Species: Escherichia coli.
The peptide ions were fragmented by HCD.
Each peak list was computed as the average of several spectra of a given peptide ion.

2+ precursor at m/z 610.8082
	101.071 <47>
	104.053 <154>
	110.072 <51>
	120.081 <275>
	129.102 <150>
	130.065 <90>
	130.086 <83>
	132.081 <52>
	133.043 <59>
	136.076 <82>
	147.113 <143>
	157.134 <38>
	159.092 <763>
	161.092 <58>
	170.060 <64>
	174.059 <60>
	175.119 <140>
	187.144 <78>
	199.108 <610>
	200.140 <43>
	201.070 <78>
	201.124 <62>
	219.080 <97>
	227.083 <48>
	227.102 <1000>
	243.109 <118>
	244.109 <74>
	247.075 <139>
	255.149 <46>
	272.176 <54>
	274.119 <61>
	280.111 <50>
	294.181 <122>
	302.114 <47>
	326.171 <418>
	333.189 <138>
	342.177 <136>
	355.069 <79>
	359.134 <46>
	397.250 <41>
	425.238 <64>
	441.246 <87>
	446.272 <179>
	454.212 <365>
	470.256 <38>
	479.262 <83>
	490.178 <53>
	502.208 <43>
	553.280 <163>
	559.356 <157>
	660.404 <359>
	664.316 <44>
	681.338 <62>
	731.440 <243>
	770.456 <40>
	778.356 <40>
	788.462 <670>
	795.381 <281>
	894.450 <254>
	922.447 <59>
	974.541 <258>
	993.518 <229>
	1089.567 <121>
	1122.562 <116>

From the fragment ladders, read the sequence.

For precursor m/z 610.8082 and charge 2+: neutral mass 1219.602 Da.

We read the y series from the C-terminus, starting from water plus a proton (19.018):
y1 175.119: +156.101 = R
y3 333.189: +158.070 = a gap that may be A + S, or G + T (this step gives no order)
y4 446.272: +113.083 = L/I
y5 559.356: +113.084 = L/I
y6 660.404: +101.048 = T
y7 731.440: +71.036 = A
y8 788.462: +57.022 = G
y9 974.541: +186.079 = W
y10 1089.567: +115.026 = D
Spacing between the final y ion and MH+: 131.04 = M

b ladder as read from the N-terminus, with a proton (1.007) as the base:
b2 247.075: +246.068 = a gap that may be D + M (this step gives no order)
b4 490.178: +243.103 = a gap that may be D + K, or D + Q, or E + N, or G + W (this step gives no order)

The steps fix MDWGATLL[158.070 Da]R, where a mass stands for residues that they leave open. Leu and Ile weigh the same, so both are written L.

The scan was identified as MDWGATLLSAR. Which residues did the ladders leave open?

158.070: SA, 158.069 by calculation
Peptide mass: 1219.602 Da (calculated).

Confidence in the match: confident
Ion assignments:
104.053: M immonium
159.092: W immonium
175.119: y1
219.080: a2
247.075: b2
333.189: y3
359.134: int(DWG)
446.272: y4
479.262: y9-17^2+
490.178: b4
559.356: y5
660.404: y6
731.440: y7
770.456: y8-18
788.462: y8
974.541: y9
1089.567: y10